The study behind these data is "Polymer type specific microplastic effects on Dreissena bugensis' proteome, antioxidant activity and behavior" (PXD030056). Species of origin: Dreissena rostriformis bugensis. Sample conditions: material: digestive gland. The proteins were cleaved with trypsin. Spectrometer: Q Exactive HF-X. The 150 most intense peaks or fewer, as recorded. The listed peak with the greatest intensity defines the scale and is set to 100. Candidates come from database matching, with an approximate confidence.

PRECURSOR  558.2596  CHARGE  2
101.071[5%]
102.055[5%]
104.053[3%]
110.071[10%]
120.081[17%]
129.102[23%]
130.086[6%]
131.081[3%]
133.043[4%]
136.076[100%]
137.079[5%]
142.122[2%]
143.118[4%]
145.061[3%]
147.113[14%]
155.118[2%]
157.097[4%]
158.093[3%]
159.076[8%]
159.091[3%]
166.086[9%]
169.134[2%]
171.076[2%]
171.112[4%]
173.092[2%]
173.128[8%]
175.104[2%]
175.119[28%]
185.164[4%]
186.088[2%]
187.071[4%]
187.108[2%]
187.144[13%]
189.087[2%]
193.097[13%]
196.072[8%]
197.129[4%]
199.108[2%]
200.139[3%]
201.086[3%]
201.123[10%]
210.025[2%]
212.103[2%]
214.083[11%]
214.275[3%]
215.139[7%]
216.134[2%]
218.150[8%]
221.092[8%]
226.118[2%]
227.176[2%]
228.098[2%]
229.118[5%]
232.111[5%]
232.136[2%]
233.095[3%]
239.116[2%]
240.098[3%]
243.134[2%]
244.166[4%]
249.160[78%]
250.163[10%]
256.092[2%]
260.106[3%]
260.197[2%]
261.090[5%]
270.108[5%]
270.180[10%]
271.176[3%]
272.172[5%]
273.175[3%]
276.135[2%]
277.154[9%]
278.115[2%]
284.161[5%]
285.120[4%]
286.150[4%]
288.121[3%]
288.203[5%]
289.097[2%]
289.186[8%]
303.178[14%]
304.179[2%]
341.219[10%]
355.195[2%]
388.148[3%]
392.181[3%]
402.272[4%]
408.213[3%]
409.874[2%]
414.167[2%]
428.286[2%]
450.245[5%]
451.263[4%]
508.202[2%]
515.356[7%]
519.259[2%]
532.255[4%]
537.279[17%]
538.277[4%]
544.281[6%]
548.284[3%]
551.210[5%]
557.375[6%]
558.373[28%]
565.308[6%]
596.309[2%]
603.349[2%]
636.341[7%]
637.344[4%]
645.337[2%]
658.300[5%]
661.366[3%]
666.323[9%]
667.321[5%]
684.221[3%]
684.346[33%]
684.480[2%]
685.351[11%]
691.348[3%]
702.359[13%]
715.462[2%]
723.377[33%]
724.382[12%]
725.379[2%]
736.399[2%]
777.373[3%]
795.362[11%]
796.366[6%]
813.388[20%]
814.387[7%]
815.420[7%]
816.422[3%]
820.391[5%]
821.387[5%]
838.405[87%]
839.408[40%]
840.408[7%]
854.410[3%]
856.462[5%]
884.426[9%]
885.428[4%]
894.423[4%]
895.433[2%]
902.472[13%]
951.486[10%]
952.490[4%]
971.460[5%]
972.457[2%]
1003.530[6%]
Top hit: GSSAEFSFQR 0.99
Molecular formula: C48H70N14O17; Calculated mass: 1114.5043 Da; Mass error: +0.3 ppm; Backbone bonds with an ion: 8 of 9; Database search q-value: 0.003; Protein match: Jacalin-type lectin domain-containing protein (DPMN_031957, A0A9D4M326); Protein positions: 72-81; Measured neutral mass: 1114.505 Da; Residues whose order the peaks leave open: G1-S2
Interpreted peaks: 101.071 is imm(Q), 102.055 is imm(E), 120.081 is imm(F), 145.061 is b2, 158.093 is y1-NH3, 175.119 is y1, 214.083 is b3-H2O, 285.120 is b4-H2O, 286.150 is y2-NH3, 303.178 is y2, 304.179 is y2 iso1, 450.245 is y3, 537.279 is y4, 684.346 is y5, 685.351 is y5 iso1, 813.388 is y6, 814.387 is y6 iso1, 884.426 is y7, 885.428 is y7 iso1, 971.460 is y8, 972.457 is y8 iso1